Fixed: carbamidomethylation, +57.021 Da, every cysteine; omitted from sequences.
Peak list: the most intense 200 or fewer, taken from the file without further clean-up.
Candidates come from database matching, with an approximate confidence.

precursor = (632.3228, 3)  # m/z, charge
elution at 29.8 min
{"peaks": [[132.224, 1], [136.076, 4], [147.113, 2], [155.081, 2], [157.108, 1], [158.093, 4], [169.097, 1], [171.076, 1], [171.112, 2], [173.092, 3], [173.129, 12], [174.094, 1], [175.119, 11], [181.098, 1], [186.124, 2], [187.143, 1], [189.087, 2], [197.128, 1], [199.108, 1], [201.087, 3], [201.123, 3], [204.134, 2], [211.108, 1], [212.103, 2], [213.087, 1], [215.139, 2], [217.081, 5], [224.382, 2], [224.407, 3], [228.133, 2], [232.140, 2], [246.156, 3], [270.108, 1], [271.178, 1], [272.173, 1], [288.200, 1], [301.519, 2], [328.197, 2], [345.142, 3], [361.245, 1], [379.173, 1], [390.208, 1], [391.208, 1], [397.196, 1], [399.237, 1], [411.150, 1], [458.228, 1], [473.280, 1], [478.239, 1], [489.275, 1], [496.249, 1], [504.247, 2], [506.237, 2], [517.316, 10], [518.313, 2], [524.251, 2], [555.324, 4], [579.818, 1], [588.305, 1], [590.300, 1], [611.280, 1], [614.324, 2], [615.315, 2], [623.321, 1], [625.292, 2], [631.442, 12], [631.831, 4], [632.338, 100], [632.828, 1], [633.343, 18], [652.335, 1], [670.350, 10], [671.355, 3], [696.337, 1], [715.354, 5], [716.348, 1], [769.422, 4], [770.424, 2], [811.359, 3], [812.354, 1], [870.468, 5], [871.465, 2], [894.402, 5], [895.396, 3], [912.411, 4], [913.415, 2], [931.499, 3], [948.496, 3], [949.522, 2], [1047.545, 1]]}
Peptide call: AEVSHTADTITVDGHTIK (0.99)
Calculated mass: 1893.9432 Da
Precursor mass error: +1.8 ppm
Explained intensity: 19%
Bond coverage: 12 of 17
Protein: Type I glyceraldehyde-3-phosphate dehydrogenase (gap, A0ABY6I3E6)
Taxon: Streptomyces peucetius
Precursor neutral mass: 1893.947 Da
Residues whose order the peaks leave open: A1-E2, V3-H5, G14-H15, T16-I17
Explained peaks:
  147.113 y1
  361.245 y3
  555.324 y5
  670.350 y6
  769.422 y7
  870.468 y8
  201.087 b2
  524.251 b5
  625.292 b6
  696.337 b7
  811.359 b8
  912.411 b9
  652.335 y6-H2O
  506.237 b5-H2O
  894.402 b9-H2O
  504.247 b10-H2O++
  173.092 a2
  496.249 a5
  174.094 a2 13C
  671.355 y6 13C
  770.424 y7 13C
  871.465 y8 13C
  913.415 b9 13C

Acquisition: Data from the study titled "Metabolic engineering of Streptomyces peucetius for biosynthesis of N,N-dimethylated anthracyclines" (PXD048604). Origin (species): Streptomyces peucetius subsp. caesius. The proteins were cleaved with trypsin. Fragmentation: HCD; instrument: Q Exactive HF.